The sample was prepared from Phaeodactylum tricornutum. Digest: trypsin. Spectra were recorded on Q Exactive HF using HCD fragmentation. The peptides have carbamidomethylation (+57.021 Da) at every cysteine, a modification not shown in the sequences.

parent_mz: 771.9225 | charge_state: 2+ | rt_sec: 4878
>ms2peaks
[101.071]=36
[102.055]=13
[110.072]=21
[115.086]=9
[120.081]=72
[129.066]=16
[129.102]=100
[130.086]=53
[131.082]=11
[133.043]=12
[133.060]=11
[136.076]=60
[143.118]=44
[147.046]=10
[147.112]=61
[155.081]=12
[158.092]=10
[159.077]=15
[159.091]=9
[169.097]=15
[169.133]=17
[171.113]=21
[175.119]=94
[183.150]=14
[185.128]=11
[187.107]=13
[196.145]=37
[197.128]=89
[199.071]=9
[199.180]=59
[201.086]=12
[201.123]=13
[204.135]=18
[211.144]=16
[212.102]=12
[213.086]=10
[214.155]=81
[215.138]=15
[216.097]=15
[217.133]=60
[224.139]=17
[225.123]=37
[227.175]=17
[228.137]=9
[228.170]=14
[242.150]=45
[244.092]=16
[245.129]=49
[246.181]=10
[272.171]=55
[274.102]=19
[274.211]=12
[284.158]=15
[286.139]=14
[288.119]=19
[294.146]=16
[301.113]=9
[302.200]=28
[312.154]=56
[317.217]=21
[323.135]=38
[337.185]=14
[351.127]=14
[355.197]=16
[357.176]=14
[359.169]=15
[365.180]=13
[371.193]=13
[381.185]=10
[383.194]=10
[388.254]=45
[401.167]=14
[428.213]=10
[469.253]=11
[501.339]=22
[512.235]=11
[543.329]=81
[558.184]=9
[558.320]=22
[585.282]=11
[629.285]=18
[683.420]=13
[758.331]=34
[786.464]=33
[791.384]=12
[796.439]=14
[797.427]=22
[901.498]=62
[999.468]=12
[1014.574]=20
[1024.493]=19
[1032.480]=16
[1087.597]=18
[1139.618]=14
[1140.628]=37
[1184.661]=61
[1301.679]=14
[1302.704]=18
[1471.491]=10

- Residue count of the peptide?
  Residue count: 15.

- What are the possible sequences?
  QLSAELDGLDIAAVK 0.99

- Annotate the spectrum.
  m/z 101.071: a1
m/z 102.055: imm. E
m/z 129.102: y1-H2O
m/z 130.086: y1-NH3
m/z 147.112: y1
m/z 214.155: a2
m/z 224.139: b2-H2O
m/z 225.123: b2-NH3
m/z 228.170: y2-H2O
m/z 242.150: b2
m/z 246.181: y2
m/z 286.139: internal LDG
m/z 288.119: internal SAE
m/z 312.154: b3-NH3
m/z 317.217: y3
m/z 371.193: internal DIAA
m/z 383.194: b4-NH3
m/z 388.254: y4
m/z 401.167: internal DGLD
m/z 501.339: y5
m/z 512.235: b5-NH3
m/z 786.464: y8
m/z 901.498: y9
m/z 1014.574: y10
m/z 1024.493: b10-H2O
m/z 1301.679: y13

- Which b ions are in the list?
  b2.

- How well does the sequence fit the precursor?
  Calculated m/z: 771.9223; error: +0.2 ppm.